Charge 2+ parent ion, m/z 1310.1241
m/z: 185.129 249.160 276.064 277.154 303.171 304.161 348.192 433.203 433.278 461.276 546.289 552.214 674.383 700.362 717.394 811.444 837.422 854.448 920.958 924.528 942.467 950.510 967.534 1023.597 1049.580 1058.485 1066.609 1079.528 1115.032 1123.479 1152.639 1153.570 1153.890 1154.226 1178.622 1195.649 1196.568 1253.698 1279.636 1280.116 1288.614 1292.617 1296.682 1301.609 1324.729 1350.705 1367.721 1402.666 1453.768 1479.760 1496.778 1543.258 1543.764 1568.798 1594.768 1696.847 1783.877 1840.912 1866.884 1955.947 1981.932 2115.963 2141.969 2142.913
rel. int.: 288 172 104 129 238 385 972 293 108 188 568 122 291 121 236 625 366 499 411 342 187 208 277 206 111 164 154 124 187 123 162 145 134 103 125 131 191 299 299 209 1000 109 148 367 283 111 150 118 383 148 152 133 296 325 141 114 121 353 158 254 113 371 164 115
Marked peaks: no assignments
Peptide matches: unknown

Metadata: Taxonomy: Dreissena polymorpha. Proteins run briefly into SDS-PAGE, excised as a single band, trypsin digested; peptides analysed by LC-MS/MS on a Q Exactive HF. Enzyme: trypsin.